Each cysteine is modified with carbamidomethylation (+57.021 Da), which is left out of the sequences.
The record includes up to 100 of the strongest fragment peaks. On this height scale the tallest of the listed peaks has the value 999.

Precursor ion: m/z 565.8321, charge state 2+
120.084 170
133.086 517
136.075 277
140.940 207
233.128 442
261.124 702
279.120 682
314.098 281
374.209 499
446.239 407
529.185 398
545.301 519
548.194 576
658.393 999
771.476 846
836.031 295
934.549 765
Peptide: VPYLLVVGDR
Confidence: near certain
Next best: -
Theoretical neutral mass: 1129.6495 Da
Mass error: +0.1 ppm
Matched intensity: 64%
Cleavages seen: 5 of 9
Annotation: y6 (658.393) | y7 (771.476) | y8 (934.549) | int. PY (261.124) | y5 (545.301) | int. PYL (374.209) | int. PY-CO (233.128) | y4 (446.239) | immonium Y (136.075)

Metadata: Metaproteomic profiling of the symbiont-bearing trophosome of a methane-seep tubeworm, integrated with symbiont genome and holobiont transcriptome data, to study host-symbiont interdependence. Trophosome tissue from three individuals served as replicates; there are no experimental treatment groups. Conditions of this sample: organism: Paraescarpia echinospica with endosymbiont; material: trophosome; setting: deep-sea cold seep. Proteolysis was carried out with trypsin. Instrument for these spectra: LTQ Orbitrap.